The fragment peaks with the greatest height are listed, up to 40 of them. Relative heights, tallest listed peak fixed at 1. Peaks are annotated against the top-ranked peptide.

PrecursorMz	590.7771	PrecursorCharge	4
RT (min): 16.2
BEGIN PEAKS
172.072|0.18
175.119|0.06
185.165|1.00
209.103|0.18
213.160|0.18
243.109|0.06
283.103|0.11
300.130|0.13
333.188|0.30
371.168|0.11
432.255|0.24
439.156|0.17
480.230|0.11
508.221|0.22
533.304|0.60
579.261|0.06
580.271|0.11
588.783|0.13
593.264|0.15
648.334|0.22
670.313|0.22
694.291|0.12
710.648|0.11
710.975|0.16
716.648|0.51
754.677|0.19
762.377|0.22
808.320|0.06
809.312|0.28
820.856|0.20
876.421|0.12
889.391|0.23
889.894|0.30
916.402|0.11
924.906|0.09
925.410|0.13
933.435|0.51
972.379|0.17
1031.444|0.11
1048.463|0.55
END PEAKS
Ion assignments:
* 175.119 = y1+ +R
* 333.188 = y3+ +AS
* 432.255 = y4+ +V
* 533.304 = y5+ +T
* 648.334 = y6+ +D
* 762.377 = y7+ +N
* 876.421 = y8+ +N
* 933.435 = y9+ +G
* 1048.463 = y10+ +D
* 588.783 = y11++ +K
* 670.313 = y12++ +Y
* 820.856 = y15++ +ADD
* 889.391 = y16++ +H
* 593.264 = y16+++
* 924.906 = y17++ +A
* 716.648 = y20+++ +GNQ
* 213.160 = b2+ +VI
* 916.402 = y9-NH3+
* 1031.444 = y10-NH3+
* 580.271 = y11-NH3++
* 185.165 = a2+
* 172.072 = internal GN
* 209.103 = internal AH
* 243.109 = internal NQ
* 300.130 = internal GNQ
* 371.168 = internal GNQA
* 439.156 = internal HADD
* 889.894 = y16++ isotope
* 925.410 = y17++ isotope
Potential peptides:
  VIGNQAHADDYKDGNNDTVASR | 99%
Matched intensity: 82%
Bond coverage: 15 of 21
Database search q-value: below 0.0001
Precursor neutral mass: 2359.079 Da
Stretches of unproven order: V1-I2, G3-Q5, A8-D10, A20-S21

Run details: Proteins were proteolysed with trypsin. The instrument was Q Exactive.